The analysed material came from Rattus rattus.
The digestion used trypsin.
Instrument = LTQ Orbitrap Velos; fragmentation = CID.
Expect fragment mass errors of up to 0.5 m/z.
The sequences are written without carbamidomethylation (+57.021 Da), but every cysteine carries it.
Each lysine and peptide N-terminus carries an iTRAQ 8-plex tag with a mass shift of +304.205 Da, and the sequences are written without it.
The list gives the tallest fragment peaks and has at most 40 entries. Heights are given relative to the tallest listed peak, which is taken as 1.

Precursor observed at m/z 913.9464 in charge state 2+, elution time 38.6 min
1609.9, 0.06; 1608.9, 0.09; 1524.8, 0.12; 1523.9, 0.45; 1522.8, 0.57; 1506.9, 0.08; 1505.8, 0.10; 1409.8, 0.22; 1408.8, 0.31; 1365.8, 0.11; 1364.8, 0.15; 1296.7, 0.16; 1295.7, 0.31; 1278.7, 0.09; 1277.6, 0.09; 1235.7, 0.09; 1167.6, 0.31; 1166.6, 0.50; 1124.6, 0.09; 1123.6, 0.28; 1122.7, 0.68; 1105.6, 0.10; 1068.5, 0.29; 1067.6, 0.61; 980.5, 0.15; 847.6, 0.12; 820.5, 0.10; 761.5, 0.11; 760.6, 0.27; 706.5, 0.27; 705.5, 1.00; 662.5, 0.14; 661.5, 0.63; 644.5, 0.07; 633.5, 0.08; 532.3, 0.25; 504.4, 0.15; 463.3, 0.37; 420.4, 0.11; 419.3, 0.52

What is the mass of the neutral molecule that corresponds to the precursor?
Computed: 1825.878 Da. Method: (m/z − 1.00728) × 2.

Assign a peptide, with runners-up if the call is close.
NLEVSCDLESGGSR
Confidence in the match: 99%

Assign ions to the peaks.
419.3 b1+, 420.4 b1+ isotope, 463.3 y5+, 504.4 a2+, 532.3 b2+, 633.5 a3+, 644.5 b3-NH3+, 661.5 b3+, 662.5 b3+ isotope, 705.5 y7+, 706.5 y7+ isotope, 760.6 b4+, 761.5 b4+ isotope, 820.5 y8+, 847.6 b5+, 980.5 y9+, 1067.6 y10+, 1068.5 y10+ isotope, 1105.6 b7-NH3+, 1122.7 b7+, 1123.6 b7+ isotope, 1166.6 y11+, 1167.6 y11+ isotope, 1235.7 b8+, 1277.6 y12-H2O+, 1295.7 y12+, 1296.7 y12+ isotope, 1364.8 b9+, 1365.8 b9+ isotope, 1408.8 y13+, 1409.8 y13+ isotope

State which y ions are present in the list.
y5, y7, y8, y9, y10, y11, y12 and y13.

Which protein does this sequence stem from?
Tankyrase 1 binding protein 1 (Tnks1bp1, D3ZF26, Rattus norvegicus), residues 1297 to 1310.